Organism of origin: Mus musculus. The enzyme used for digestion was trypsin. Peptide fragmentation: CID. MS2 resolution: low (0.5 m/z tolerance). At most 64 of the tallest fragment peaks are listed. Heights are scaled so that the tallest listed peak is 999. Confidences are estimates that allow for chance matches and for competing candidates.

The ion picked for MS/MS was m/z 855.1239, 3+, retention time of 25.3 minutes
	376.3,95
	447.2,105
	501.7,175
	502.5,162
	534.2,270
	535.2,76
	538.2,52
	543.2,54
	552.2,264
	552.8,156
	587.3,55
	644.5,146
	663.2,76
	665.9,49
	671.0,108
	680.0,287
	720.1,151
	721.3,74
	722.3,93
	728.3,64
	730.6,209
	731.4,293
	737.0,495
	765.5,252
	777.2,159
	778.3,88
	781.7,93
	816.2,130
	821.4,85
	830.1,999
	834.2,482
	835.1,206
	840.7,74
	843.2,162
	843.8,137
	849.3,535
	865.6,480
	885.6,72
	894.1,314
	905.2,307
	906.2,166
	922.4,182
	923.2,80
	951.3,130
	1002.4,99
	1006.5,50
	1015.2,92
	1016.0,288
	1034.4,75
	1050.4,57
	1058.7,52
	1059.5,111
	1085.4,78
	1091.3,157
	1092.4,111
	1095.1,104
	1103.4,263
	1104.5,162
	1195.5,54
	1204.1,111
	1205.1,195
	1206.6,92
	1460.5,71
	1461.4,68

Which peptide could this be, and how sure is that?
1) (tmt)-K(tmt)AGGTETPSANGEAGGGESAK(tmt)	99%

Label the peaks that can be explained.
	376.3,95 y1
	447.2,105 y2
	501.7,175 b6++
	502.5,162 ?
	534.2,270 y3
	535.2,76 y3 M+1
	538.2,52 ?
	543.2,54 ?
	552.2,264 b7++
	552.8,156 ?
	587.3,55 b1
	644.5,146 b9++
	663.2,76 y4
	665.9,49 ?
	671.0,108 ?
	680.0,287 b10++
	720.1,151 y5
	721.3,74 y5 M+1
	722.3,93 ?
	728.3,64 ?
	730.6,209 y14++
	731.4,293 ?
	737.0,495 b11++
	765.5,252 b12++
	777.2,159 y6
	778.3,88 y6 M+1
	781.7,93 y15++
	816.2,130 y7-H2O
	821.4,85 ?
	830.1,999 b13++
	834.2,482 y7
	835.1,206 y7 M+1
	840.7,74 ?
	843.2,162 ?
	843.8,137 ?
	849.3,535 precursor-H2O+++
	865.6,480 b14++
	885.6,72 ?
	894.1,314 b15++
	905.2,307 y8
	906.2,166 y8 M+1
	922.4,182 b16++
	923.2,80 ?
	951.3,130 b17++
	1002.4,99 b6
	1006.5,50 b18-H2O++
	1015.2,92 b18++
	1016.0,288 ?
	1034.4,75 y9
	1050.4,57 ?
	1058.7,52 b19++
	1059.5,111 ?
	1085.4,78 ?
	1091.3,157 y10
	1092.4,111 y10 M+1
	1095.1,104 ?
	1103.4,263 b7
	1104.5,162 b7 M+1
	1195.5,54 ?
	1204.1,111 ?
	1205.1,195 ?
	1206.6,92 ?
	1460.5,71 y14
	1461.4,68 y14 M+1

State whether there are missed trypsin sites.
1 found, after K1.

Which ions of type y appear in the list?
y1, y2, y3, y4, y5, y6, y7, y8, y9, y10, y14 and y15.

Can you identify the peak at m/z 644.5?
Peak at m/z 644.5, assigned b9++: the first 9 residues (KAGGTETPS), charge 2+.

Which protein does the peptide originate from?
DnaJ homolog subfamily B member 12 (Dnajb12, Q9QYI4), residues 73 to 93.